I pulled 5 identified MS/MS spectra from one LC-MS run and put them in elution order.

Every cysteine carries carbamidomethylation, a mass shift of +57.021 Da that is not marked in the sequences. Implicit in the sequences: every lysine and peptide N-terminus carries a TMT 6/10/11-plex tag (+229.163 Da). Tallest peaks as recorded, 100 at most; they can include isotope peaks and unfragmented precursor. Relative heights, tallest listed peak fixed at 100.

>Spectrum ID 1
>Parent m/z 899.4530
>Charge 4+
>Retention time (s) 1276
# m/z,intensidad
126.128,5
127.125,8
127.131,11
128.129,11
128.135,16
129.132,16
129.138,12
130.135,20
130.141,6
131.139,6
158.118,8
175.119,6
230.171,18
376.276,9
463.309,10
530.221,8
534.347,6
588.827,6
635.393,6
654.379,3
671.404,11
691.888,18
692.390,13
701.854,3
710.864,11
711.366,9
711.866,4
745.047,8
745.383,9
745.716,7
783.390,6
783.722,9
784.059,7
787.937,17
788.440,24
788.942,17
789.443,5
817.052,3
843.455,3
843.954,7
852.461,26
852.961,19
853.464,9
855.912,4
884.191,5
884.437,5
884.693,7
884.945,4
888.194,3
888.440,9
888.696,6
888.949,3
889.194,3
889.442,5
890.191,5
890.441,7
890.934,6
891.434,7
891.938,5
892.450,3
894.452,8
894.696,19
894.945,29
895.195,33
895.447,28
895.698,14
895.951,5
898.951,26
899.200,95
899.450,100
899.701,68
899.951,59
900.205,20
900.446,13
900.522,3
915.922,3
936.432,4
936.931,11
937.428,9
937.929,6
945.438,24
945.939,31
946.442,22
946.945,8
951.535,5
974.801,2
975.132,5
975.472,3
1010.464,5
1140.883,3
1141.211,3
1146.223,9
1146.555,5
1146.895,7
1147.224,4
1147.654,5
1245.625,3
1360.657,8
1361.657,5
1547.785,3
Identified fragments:
  376.28 y1 +K
  463.31 y2 +S
  534.35 y3 +A
  635.39 y4 +T
  951.54 y7 +TSQ
  1147.65 y9 +PV
  787.94 y13(2+)
  852.46 y14(2+) +E
  745.05 y18(3+)
  783.39 y19(3+) +D
  884.44 y22(3+) +SSE
  974.80 y25(3+) +SPS
  671.40 b4
  1245.63 b10
  1360.66 b11 +D
  945.44 b15(2+)
  843.46 y14-H2O(2+)
  843.95 y14-NH3(2+)
  654.38 b4-NH3
  936.43 b15-H2O(2+)
  936.93 b15-NH3(2+)
  894.45 prec-H2O(4+)
  894.70 prec-NH3(4+)
  898.95 prec(4+)
  530.22 int EDRE
  230.17 intact tag
  126.13 tag reporter
  127.13 tag reporter
  127.13 tag reporter
  128.13 tag reporter
  128.14 tag reporter
  129.13 tag reporter
  129.14 tag reporter
  130.14 tag reporter
  130.14 tag reporter
  131.14 tag reporter
  745.38 y18(3+) iso1
  745.72 y18(3+) iso2
  783.72 y19(3+) iso1
  784.06 y19(3+) iso2
  788.44 y13(2+) iso1
  788.94 y13(2+) iso2
  789.44 y13(2+) iso3
  852.96 y14(2+) iso1
  853.46 y14(2+) iso2
  894.95 prec-NH3(4+) iso1
  895.20 prec-NH3(4+) iso2
  895.45 prec-NH3(4+) iso3
  899.20 prec(4+) iso1
  899.45 prec(4+) iso2
  899.70 prec(4+) iso3
  937.43 b15-NH3(2+) iso1
  937.93 b15-NH3(2+) iso2
  945.94 b15(2+) iso1
  946.44 b15(2+) iso2
  946.95 b15(2+) iso3
  975.13 y25(3+) iso1
  975.47 y25(3+) iso2
  1361.66 b11 iso1
Assignment: GLRDSPSSSEDREEDEPSSRPVTSQTASK as its M+2 isotope
Confidence: secure, 99%
Intensity explained: 74%

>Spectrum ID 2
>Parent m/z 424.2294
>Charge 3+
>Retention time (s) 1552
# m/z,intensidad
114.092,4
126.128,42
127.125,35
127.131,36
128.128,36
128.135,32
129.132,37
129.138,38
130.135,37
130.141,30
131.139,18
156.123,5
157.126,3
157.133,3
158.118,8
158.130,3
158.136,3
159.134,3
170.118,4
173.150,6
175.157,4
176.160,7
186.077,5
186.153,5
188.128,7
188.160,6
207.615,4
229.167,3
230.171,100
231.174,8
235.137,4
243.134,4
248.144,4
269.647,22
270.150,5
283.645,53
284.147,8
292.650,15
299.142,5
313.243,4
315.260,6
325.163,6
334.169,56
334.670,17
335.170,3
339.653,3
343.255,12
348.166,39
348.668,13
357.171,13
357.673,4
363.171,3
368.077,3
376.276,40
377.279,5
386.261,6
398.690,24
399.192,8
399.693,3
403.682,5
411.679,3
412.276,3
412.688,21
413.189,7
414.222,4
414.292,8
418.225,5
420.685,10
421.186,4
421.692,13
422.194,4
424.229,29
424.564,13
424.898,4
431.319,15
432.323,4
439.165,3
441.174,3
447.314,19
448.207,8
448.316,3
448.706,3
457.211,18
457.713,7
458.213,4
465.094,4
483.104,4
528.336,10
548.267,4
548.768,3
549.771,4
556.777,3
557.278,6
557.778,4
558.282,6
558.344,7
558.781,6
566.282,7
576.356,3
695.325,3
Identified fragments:
  376.28 y1 +K
  447.31 y2 +A
  576.36 y3 +E
  343.26 b1 +L
  414.29 b2 +A
  528.34 b3 +N
  695.33 b4 +E[+37.9469]
  558.34 y3-H2O
  363.17 y4-H2O(2+)
  420.69 y5-NH3(2+)
  315.26 a1
  418.23 prec-H2O(3+)
  424.23 prec(3+)
  230.17 intact tag
  126.13 tag reporter
  127.13 tag reporter
  127.13 tag reporter
  128.13 tag reporter
  128.14 tag reporter
  129.13 tag reporter
  129.14 tag reporter
  130.14 tag reporter
  130.14 tag reporter
  131.14 tag reporter
  231.17 intact tag iso1
  377.28 y1 iso1
  421.19 y5-NH3(2+) iso1
  424.56 prec(3+) iso1
  424.90 prec(3+) iso2
  448.32 y2 iso1
Assignment: LANEEAK + a calcium ion in place of two protons (+37.947 Da) (site open)
Confidence: probable, 90%

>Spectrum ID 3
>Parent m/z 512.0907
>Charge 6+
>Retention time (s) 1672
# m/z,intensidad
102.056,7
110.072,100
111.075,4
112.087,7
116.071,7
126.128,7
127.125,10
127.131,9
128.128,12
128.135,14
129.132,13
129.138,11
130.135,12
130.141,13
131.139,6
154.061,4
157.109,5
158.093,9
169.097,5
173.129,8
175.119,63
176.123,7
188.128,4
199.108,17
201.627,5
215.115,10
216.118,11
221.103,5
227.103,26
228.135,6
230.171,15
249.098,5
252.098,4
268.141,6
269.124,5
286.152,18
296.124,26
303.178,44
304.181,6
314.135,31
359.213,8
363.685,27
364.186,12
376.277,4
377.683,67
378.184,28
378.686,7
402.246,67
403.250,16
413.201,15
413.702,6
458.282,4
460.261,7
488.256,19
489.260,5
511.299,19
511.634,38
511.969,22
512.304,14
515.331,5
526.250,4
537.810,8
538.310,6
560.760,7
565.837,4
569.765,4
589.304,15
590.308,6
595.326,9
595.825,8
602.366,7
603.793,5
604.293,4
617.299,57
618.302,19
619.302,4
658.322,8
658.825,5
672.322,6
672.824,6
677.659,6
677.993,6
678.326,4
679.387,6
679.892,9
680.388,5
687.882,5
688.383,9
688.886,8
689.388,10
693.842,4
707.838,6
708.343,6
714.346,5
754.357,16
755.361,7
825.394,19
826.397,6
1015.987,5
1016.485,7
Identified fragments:
  175.12 y1 +R
  303.18 y2 +Q
  402.25 y3 +V
  201.63 y3(2+)
  515.33 y4 +I
  602.37 y5 +S
  359.21 b1 +E
  488.26 b2 +E
  617.30 b3 +E
  754.36 b4 +H
  377.68 b4(2+)
  825.39 b5 +A
  413.20 b5(2+)
  526.25 b7(2+) +PE
  569.77 b8(2+) +S
  1015.99 b15(2+)
  677.66 b15(3+)
  157.11 y1-H2O
  158.09 y1-NH3
  286.15 y2-NH3
  560.76 b8-H2O(2+)
  460.26 a2
  589.30 a3
  169.10 int AP
  199.11 int PE-CO
  227.10 int PE
  228.14 int VQ
  296.12 int PES-H2O
  314.14 int PES
  102.06 immonium E
  110.07 immonium H
  112.09 immonium R-NH3
  230.17 intact tag
  126.13 tag reporter
  127.13 tag reporter
  127.13 tag reporter
  128.13 tag reporter
  128.14 tag reporter
  129.13 tag reporter
  129.14 tag reporter
  130.14 tag reporter
  130.14 tag reporter
  131.14 tag reporter
  111.08 immonium H iso1
  176.12 y1 iso1
  304.18 y2 iso1
  378.18 b4(2+) iso1
  378.69 b4(2+) iso2
  403.25 y3 iso1
  413.70 b5(2+) iso1
  489.26 b2 iso1
  590.31 a3 iso1
  618.30 b3 iso1
  619.30 b3 iso2
  677.99 b15(3+) iso1
  678.33 b15(3+) iso2
  755.36 b4 iso1
  826.40 b5 iso1
  1016.49 b15(2+) iso1
Assignment: EEEHAPESIVHREEEHAPESIVQR as its M+1 isotope
Confidence: secure, 99%
Intensity explained: 73%

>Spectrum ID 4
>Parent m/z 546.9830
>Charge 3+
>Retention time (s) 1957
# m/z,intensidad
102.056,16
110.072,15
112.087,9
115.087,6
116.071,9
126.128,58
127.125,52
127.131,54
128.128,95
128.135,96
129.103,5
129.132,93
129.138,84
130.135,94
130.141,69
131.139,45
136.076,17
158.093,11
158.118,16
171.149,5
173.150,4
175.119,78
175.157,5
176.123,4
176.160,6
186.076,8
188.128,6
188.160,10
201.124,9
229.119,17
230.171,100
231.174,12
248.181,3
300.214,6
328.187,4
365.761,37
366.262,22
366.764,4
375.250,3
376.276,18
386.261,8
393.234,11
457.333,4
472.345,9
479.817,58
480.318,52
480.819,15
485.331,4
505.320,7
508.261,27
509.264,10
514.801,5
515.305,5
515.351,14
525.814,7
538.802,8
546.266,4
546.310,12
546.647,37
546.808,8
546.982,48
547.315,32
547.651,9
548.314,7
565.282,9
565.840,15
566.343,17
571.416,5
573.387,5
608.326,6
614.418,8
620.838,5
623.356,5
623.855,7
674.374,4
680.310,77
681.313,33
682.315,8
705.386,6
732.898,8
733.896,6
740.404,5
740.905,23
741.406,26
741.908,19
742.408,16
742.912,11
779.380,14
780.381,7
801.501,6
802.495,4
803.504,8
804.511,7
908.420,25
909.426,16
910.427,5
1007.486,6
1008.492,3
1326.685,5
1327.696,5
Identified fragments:
  175.12 y1 +R
  365.76 y4(2+) +VVK
  479.82 y6(2+) +VE
  565.84 y8(2+) +GD
  623.36 y9(2+) +N[+0.9840]
  393.23 b1 +Y
  508.26 b2 +N[+0.9840]
  565.28 b3 +G
  680.31 b4 +D
  779.38 b5 +V
  908.42 b6 +E
  1007.49 b7 +V
  158.09 y1-NH3
  515.35 y2-NH3
  614.42 y3-NH3
  546.65 prec(3+)
  201.12 int VE-CO
  229.12 int VE
  328.19 int VEV
  457.33 int VK
  102.06 immonium E
  112.09 immonium R-NH3
  136.08 immonium Y
  230.17 intact tag
  126.13 tag reporter
  127.13 tag reporter
  127.13 tag reporter
  128.13 tag reporter
  128.14 tag reporter
  129.13 tag reporter
  129.14 tag reporter
  130.14 tag reporter
  130.14 tag reporter
  131.14 tag reporter
  176.12 y1 iso1
  231.17 intact tag iso1
  366.26 y4(2+) iso1
  366.76 y4(2+) iso2
  480.32 y6(2+) iso1
  480.82 y6(2+) iso2
  509.26 b2 iso1
  546.98 prec(3+) iso1
  547.32 prec(3+) iso2
  547.65 prec(3+) iso3
  566.34 y8(2+) iso1
  623.86 y9(2+) iso1
  681.31 b4 iso1
  682.32 b4 iso2
  780.38 b5 iso1
  909.43 b6 iso1
  910.43 b6 iso2
  1008.49 b7 iso1
Assignment: YN[+0.9840]GDVEVVKR as its M+1 isotope
Confidence: probable, 90%
Intensity explained: 81%

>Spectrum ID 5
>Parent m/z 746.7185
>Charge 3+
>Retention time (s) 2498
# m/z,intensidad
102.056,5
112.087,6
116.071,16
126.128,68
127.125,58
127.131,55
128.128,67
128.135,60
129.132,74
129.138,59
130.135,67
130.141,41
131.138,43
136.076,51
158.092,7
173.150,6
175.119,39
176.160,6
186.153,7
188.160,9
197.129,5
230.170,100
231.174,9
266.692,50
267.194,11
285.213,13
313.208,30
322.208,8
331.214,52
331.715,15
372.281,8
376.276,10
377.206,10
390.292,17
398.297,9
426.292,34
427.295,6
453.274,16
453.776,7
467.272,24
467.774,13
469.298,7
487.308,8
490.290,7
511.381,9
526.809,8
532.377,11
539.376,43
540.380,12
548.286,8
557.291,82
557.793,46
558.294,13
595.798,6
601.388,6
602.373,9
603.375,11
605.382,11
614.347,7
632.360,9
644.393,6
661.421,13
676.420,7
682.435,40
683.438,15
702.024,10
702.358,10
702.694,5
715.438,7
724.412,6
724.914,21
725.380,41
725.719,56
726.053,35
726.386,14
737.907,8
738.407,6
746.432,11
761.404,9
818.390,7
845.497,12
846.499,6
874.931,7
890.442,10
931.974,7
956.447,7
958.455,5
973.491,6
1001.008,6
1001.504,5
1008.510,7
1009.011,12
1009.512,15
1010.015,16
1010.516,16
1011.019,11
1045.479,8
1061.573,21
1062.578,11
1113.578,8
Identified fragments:
  175.12 y1 +R
  532.38 y2 +K
  266.69 y2(2+)
  661.42 y3 +E
  331.21 y3(2+)
  1113.58 y7
  557.29 y7(2+)
  818.39 y11(2+)
  874.93 y12(2+) +L
  377.21 b1 +M[+15.9949]
  490.29 b2 +L
  603.38 b3 +L
  158.09 y1-NH3
  644.39 y3-NH3
  322.21 y3-H2O(2+)
  548.29 y7-H2O(2+)
  426.29 b2-CH4SO
  539.38 b3-CH4SO
  682.44 b4-CH4SO
  845.50 b5-CH4SO
  1061.57 b7-CH4SO
  725.38 prec-CH4SO(3+)
  102.06 immonium E
  112.09 immonium R-NH3
  136.08 immonium Y
  230.17 intact tag
  126.13 tag reporter
  127.13 tag reporter
  127.13 tag reporter
  128.13 tag reporter
  128.14 tag reporter
  129.13 tag reporter
  129.14 tag reporter
  130.14 tag reporter
  130.14 tag reporter
  131.14 tag reporter
  231.17 intact tag iso1
  267.19 y2(2+) iso1
  331.72 y3(2+) iso1
  427.30 b2-CH4SO iso1
  540.38 b3-CH4SO iso1
  557.79 y7(2+) iso1
  558.29 y7(2+) iso2
  683.44 b4-CH4SO iso1
  725.72 prec-CH4SO(3+) iso1
  726.05 prec-CH4SO(3+) iso2
  726.39 prec-CH4SO(3+) iso3
  846.50 b5-CH4SO iso1
  1062.58 b7-CH4SO iso1
Assignment: M[+15.9949]LLE[+14.0157]YTDSSYDEKR
Confidence: probable, 90%
Intensity explained: 75%

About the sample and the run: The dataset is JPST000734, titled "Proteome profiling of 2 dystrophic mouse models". The sample was prepared from Mus musculus. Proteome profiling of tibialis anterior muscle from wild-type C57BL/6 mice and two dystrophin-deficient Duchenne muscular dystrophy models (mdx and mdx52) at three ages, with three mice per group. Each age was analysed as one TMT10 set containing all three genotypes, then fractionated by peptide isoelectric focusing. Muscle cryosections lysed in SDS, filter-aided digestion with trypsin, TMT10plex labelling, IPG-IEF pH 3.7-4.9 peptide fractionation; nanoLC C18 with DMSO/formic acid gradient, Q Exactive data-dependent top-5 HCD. Conditions of this sample: strain: C57BL/6 background; material: tibialis anterior muscle; health: mixed: healthy and Duchenne muscular dystrophy models; time: 16 weeks of age; multiplexed genotypes: wild type, mdx, mdx52 (3 mice each); fraction: IEF fraction 51. Protease for the digest: trypsin. Fragmentation by HCD; spectra measured on Q Exactive.